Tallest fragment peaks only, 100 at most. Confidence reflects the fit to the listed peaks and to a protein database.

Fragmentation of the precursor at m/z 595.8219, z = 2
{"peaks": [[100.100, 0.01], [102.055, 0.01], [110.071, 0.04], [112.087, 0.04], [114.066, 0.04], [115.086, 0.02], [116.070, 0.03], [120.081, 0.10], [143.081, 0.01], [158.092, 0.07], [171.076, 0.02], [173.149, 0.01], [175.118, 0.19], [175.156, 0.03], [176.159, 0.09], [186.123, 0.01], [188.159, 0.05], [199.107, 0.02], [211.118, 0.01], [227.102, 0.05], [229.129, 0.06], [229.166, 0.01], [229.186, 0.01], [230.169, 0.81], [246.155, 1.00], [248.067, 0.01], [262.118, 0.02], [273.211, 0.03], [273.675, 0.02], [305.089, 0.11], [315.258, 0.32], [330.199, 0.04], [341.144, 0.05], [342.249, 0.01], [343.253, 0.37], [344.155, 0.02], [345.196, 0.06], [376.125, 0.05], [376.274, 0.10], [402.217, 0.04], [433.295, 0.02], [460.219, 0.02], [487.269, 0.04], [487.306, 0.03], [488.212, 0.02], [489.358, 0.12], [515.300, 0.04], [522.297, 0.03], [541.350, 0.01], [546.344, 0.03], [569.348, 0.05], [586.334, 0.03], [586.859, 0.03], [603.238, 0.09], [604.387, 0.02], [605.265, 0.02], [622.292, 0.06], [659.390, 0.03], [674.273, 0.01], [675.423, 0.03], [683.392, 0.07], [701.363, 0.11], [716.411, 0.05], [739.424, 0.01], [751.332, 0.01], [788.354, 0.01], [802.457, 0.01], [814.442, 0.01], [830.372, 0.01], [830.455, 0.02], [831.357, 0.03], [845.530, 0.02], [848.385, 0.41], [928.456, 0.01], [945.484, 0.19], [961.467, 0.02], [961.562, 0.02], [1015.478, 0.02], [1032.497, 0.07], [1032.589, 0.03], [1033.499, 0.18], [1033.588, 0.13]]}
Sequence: [TMT6plex]-IPENFDAR
Probability correct: 99%
PTMs: a TMT 6/10/11-plex tag on the N-terminus | Chemical formula: C50[13C]4H84N13[15N]O16 | Calculated monoisotopic mass: 1189.6294 Da | Precursor mass error: -0.2 ppm | Matched intensity: 67% | Cleavages seen: 7 of 7 | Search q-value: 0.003 | Source protein: Peptidase C1A papain C-terminal domain-containing protein (NEMVEDRAFT_v1g233056, A7SDR5) | Protein's organism: Nematostella vectensis | Peptide ends: one end was not made by the enzyme
Annotated peaks:
175.118 → y1+
246.155 → y2+
622.292 → y5+
751.332 → y6+
848.385 → y7+
343.253 → b1+
569.348 → b3+
683.392 → b4+
830.455 → b5+
945.484 → b6+
158.092 → y1-NH3+
229.129 → y2-NH3+
344.155 → y3-NH3+
605.265 → y5-NH3+
830.372 → y7-H2O+
831.357 → y7-NH3+
928.456 → b6-NH3+
315.258 → a1+
541.350 → a3+
199.107 → internal PE-CO
227.102 → internal PE
262.118 → internal NF
341.144 → internal PEN
488.212 → internal PENF
603.238 → internal PENFD
674.273 → internal PENFDA
102.055 → immonium E
112.087 → immonium R-NH3
120.081 → immonium F
230.169 → whole tag

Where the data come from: This sample is of Nematostella vectensis origin. Sample conditions: material: decellularized mesoglea (extracellular matrix). Digestion of the proteins employed trypsin. Acquired on Q Exactive.